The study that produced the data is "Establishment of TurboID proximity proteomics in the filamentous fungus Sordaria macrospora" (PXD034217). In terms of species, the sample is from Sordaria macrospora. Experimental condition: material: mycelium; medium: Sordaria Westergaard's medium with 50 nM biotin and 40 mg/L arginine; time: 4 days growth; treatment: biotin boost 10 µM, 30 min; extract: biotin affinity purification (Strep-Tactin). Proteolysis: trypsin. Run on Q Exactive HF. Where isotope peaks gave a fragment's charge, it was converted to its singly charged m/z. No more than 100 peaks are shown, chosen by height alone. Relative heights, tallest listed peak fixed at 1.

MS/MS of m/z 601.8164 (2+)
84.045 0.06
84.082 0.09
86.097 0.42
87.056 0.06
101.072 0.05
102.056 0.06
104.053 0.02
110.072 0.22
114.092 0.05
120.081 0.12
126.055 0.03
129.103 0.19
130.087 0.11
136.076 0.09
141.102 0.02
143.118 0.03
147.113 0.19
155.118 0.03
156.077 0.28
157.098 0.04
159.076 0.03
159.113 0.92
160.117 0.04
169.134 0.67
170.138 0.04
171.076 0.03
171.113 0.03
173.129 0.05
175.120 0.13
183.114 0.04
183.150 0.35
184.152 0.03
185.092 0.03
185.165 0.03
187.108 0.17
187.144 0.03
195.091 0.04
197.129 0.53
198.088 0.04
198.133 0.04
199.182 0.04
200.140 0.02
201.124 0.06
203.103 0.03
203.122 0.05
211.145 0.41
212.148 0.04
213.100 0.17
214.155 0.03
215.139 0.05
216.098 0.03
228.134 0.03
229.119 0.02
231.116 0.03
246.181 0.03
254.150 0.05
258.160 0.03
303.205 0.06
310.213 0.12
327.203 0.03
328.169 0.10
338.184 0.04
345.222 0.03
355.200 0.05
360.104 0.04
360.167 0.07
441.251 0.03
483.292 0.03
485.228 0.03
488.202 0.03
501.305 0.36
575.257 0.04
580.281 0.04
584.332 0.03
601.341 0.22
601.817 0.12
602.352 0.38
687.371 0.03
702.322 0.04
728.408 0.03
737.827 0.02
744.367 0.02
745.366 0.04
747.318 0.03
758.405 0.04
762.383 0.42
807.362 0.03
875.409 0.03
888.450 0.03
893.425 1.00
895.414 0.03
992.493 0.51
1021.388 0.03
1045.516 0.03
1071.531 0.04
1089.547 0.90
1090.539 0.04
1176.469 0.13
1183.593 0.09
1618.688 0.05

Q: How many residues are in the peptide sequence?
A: Residue count: 11.

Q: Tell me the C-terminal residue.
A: Lysine (K)

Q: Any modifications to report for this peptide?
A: Yes. To be listed: carbamidomethylation on C5.

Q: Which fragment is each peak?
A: immonium K-NH3 84.082 | immonium L/I 86.097 | immonium M 104.053 | y1-H2O 129.103 | y1-NH3 130.087 | y1 147.113 | internal-GV 157.098 | internal-TG 159.076 | internal-PV-CO 169.134 | internal-PV-CO 13C 170.138 | a2 183.150 | a2 13C 184.152 | internal-PV 197.129 | internal-PV 13C 198.133 | internal-VM-CO 203.122 | b2 211.145 | b2 13C 212.148 | internal-VM 231.116 | y2 246.181 | y3 303.205 | b3 310.213 | internal-PVM 328.169 | internal-PTGV 355.200 | b4 441.251 | y5-H2O 483.292 | internal-PVMC[+57.0215] 488.202 | y5 501.305 | precursor^2+ 601.817 | y7-H2O 744.367 | y7 762.383 | y8-H2O 875.409 | y8 893.425 | y9 992.493 | y10-H2O 1071.531 | y10 1089.547

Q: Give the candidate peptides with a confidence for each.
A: LPVMC[+57.0215]TPTGVK
How sure: 0.99

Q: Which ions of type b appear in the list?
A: b2, b3 and b4.

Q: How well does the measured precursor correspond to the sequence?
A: The expected m/z is 601.8172, making the error -1.4 ppm.